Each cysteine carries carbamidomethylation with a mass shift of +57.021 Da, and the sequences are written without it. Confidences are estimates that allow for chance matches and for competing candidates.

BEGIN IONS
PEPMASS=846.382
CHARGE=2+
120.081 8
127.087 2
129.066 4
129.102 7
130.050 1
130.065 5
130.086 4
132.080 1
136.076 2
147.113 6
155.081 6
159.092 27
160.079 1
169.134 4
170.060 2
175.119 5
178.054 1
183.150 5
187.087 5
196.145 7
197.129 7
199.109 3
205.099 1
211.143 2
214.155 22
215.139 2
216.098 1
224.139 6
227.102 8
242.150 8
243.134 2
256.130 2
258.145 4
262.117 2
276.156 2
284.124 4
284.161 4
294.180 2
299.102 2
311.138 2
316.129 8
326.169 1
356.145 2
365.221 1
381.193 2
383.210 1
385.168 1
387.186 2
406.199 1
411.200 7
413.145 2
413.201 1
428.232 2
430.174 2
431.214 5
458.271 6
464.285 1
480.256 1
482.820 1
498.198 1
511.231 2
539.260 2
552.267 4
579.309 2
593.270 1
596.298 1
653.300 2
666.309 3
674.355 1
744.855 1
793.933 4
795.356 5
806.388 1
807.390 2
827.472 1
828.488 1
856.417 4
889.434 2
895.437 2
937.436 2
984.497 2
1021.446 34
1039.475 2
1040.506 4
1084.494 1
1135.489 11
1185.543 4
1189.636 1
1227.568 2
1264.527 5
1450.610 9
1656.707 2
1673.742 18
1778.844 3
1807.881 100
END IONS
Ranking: {"QIWENPEENFEEK": 0.99}
Monoisotopic mass: 1690.7475 Da; Backbone bonds with an ion: 9 of 12; Protein: Peptidase M20 domain-containing protein 2 (NEMVEDRAFT_v1g132910, A7SUT4); Order not fixed by the main ion series: Q1-I2, P6-E7, F10-E11
Annotated peaks:
  120.081 imm F
  129.102 y1-H2O
  130.086 y1-NH3
  147.113 y1
  159.092 imm W
  214.155 a2
  224.139 b2-H2O
  242.150 b2
  258.145 y2-H2O
  276.156 y2
  356.145 internal PEE
  387.186 y3-H2O
  411.200 b3-NH3
  428.232 b3
  430.174 internal WEN
  511.231 y8++
  539.260 b4-H2O
  552.267 y4
  653.300 b5-H2O
  666.309 y5
  795.356 y6
  1021.446 y8
  1135.489 y9
  1264.527 y10
  1450.610 y11

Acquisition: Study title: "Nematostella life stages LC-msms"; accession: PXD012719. The sample comes from Nematostella vectensis. Protein digestion was performed with trypsin. Data were collected on Q Exactive. Fragment peaks have been charge-reduced to 1+ wherever their charge could be determined.